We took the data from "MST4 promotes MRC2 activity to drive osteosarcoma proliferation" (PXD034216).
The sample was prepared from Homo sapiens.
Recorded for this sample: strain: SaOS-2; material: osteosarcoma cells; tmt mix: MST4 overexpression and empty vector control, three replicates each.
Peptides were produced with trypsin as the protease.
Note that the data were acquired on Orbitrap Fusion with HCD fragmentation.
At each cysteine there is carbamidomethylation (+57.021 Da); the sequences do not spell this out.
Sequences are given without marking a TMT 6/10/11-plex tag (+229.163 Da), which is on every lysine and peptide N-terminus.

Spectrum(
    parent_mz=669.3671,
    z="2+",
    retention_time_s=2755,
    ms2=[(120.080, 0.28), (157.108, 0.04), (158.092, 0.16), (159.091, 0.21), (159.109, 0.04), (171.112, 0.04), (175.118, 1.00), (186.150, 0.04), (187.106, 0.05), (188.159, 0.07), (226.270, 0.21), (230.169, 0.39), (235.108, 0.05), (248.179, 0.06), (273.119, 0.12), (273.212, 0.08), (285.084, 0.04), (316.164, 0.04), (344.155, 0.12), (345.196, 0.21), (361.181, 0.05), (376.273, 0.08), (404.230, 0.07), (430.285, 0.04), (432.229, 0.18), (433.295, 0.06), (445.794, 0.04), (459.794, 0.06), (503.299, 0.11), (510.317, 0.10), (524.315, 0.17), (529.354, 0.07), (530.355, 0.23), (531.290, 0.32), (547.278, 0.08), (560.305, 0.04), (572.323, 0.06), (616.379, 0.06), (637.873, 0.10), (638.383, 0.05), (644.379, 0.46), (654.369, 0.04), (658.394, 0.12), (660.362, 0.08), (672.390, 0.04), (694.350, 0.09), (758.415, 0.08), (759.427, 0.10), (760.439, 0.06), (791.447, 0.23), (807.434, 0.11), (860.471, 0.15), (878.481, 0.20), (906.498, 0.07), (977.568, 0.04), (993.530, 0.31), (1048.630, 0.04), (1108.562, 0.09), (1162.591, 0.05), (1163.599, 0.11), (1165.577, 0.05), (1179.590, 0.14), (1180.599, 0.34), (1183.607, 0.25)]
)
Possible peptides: {"DSVLFSVADR": "very strong, 99%"}
Elemental formula: C56[13C]4H97N14[15N]O19 | Calculated monoisotopic mass: 1336.7190 Da | Intensity explained: 60% | Bonds covered: 8 of 9 | Measured neutral mass: 1336.720 Da | Stretches of unproven order: A8-D9
Identified fragments:
m/z 175.118: y1
m/z 644.379: b4
m/z 230.169: cleaved tag
m/z 531.290: b3
m/z 993.530: y9
m/z 120.080: imm. F
m/z 791.447: b5
m/z 345.196: b1
m/z 878.481: b6
m/z 432.229: b2
m/z 158.092: y1-NH3
m/z 860.471: b6-H2O
m/z 344.155: y3-NH3
m/z 273.119: y2-NH3
m/z 807.434: y7
m/z 1163.599: b9
m/z 503.299: a3
m/z 694.350: y6
m/z 660.362: precursor-H2O²⁺
m/z 547.278: y5
m/z 404.230: a2
m/z 906.498: y8
m/z 361.181: y3
m/z 187.106: internal-SV
m/z 235.108: internal-FS
m/z 171.112: internal-VA
m/z 157.108: y1-H2O